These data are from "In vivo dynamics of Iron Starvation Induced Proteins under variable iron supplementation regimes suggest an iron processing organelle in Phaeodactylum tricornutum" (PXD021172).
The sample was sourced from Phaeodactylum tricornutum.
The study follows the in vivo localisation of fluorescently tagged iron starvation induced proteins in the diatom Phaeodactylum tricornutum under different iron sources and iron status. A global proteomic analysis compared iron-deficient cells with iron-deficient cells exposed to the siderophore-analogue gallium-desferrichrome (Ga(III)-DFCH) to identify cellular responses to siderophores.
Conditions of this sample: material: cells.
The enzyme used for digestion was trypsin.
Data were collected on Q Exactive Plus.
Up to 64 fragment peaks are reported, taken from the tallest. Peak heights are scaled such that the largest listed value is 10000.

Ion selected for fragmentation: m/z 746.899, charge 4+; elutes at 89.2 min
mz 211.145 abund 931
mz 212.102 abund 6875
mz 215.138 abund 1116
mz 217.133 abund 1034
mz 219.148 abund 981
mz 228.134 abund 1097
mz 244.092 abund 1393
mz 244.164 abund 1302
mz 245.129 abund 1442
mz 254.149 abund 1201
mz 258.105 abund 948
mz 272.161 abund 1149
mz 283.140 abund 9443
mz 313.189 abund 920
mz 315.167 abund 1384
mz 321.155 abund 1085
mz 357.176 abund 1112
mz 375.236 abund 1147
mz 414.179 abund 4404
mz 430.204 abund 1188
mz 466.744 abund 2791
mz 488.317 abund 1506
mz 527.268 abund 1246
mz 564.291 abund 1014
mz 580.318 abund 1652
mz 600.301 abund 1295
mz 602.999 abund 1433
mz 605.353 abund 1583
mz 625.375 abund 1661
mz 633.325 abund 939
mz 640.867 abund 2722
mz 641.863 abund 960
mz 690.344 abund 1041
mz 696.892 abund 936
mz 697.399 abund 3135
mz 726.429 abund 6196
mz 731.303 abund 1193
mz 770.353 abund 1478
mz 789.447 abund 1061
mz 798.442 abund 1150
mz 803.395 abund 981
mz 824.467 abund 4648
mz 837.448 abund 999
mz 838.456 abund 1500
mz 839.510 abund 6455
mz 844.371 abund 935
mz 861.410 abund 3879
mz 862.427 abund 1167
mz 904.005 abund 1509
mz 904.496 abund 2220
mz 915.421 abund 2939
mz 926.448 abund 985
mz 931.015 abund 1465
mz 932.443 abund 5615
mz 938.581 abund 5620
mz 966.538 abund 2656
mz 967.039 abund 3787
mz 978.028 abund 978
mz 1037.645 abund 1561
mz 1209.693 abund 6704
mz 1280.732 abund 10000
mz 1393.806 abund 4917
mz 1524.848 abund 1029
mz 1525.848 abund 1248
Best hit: IAVENYGNAVFPNAMIAGDVVITHLLSR (99%)
Modified residues: none | Chemical formula: C134H214N36O39S | Theoretical neutral mass: 2983.5590 Da | Matched intensity: 69% | Bond coverage: 16 of 27 | Species: Phaeodactylum tricornutum | Precursor neutral mass: 2983.567 Da | Residues the ladder does not order: I1-Y6, G7-N8, V10-F11, P12-N13, G18-D19, L26-R28
Interpreted peaks: 375.236 -> y3 | 488.317 -> y4 | 625.375 -> y5 | 313.189 -> y5++ | 726.429 -> y6 | 839.510 -> y7 | 938.581 -> y8 | 1037.645 -> y9 | 1209.693 -> y11 | 605.353 -> y11++ | 1280.732 -> y12 | 640.867 -> y12++ | 1393.806 -> y13 | 697.399 -> y13++ | 1524.848 -> y14 | 798.442 -> y15++ | 904.005 -> y17++ | 602.999 -> y17+++ | 690.344 -> b6 | 861.410 -> b8 | 932.443 -> b9 | 245.129 -> y2-NH3 | 789.447 -> y15-H2O++ | 844.371 -> b8-NH3 | 915.421 -> b9-NH3 | 212.102 -> int(PN) | 215.138 -> int(IT) | 244.092 -> int(EN) | 283.140 -> int(PNA) | 357.176 -> int(IAGD) | 414.179 -> int(PNAM) | 430.204 -> int(FPNA) | 1525.848 -> y14 iso1